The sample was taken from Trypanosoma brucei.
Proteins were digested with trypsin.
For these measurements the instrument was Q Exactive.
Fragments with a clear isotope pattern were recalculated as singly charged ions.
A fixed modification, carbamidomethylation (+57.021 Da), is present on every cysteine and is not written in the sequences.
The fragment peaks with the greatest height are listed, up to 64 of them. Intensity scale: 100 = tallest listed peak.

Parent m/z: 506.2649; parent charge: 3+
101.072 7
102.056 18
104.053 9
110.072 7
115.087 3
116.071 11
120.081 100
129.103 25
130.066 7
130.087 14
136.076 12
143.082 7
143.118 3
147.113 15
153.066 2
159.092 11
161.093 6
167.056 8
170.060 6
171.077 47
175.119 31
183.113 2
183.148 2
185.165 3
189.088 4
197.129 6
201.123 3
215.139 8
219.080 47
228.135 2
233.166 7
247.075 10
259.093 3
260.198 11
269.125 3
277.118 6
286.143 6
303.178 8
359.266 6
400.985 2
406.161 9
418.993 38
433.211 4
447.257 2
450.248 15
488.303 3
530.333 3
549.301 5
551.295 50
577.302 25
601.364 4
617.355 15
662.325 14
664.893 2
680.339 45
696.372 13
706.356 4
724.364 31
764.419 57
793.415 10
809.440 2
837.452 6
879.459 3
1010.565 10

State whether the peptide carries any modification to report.
No, none.

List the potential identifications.
KYDGLFLETFQR - 99%

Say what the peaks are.
  101.072 Q immonium
  102.056 E immonium
  120.081 F immonium
  136.076 Y immonium
  175.119 y1
  286.143 internal DGL
  303.178 y2
  433.211 internal DGLF
  450.248 y3
  549.301 a5
  551.295 y4
  577.302 b5
  662.325 y5-H2O
  680.339 y5
  696.372 a6
  706.356 b6-H2O
  724.364 b6
  793.415 y6
  837.452 b7

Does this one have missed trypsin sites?
1 skipped, after K1.

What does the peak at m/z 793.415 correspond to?
That peak, m/z 793.415, is y6: the last 6 residues (LETFQR), charge 1+.

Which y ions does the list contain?
y1, y2, y3, y4, y5 and y6.

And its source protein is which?
Isocitrate dehydrogenase [NADP] (Tb08.10J17.710, Q580Y9), residues 244 to 255.